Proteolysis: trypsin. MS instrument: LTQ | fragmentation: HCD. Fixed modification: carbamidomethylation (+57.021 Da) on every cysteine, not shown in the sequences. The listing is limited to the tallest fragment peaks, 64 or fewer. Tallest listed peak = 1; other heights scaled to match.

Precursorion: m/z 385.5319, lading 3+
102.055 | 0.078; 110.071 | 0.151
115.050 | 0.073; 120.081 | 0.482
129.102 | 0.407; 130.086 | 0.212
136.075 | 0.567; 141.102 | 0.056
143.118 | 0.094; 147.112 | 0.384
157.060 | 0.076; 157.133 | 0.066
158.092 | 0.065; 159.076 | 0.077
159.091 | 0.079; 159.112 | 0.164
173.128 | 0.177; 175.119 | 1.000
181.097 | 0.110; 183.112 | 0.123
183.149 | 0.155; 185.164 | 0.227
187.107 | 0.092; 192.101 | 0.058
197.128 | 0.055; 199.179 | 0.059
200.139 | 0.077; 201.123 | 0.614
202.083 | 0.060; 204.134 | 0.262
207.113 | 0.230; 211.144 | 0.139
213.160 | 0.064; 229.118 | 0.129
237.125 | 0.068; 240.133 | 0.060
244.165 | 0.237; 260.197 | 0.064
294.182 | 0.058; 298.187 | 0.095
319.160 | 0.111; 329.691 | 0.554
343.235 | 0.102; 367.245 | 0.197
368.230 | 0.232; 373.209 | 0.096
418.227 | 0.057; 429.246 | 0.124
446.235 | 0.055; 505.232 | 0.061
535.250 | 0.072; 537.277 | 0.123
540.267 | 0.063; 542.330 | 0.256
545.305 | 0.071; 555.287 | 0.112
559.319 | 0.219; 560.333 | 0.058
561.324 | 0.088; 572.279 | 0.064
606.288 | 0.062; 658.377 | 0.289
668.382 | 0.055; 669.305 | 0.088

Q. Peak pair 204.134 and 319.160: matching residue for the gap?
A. The gap equals 115.026 and corresponds to aspartate (D), which has a residue mass of 115.027.

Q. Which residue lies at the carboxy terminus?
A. Lysine, i.e. K.

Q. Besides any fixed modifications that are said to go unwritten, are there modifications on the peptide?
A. None to report.

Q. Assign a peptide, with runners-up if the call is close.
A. SNGDIIHVDGK (confidence 99%)

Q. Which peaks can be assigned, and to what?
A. 110.071 is immonium H, 129.102 is y1-H2O, 130.086 is y1-NH3, 147.112 is y1, 187.107 is y2-NH3, 202.083 is b2, 204.134 is y2, 319.160 is y3, 418.227 is y4, 537.277 is y5-H2O, 555.287 is y5

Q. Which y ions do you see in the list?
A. y1, y2, y3, y4 and y5.

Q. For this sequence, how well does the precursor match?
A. The calculated m/z is 385.5315, so the error is +1.0 ppm.

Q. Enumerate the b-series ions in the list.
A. b2.

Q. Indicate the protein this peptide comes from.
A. Alpha-aminoadipic semialdehyde synthase (LKR/SDH, Q9SMZ4), residues 795 to 805 (not unique: other genes encoding it, 4).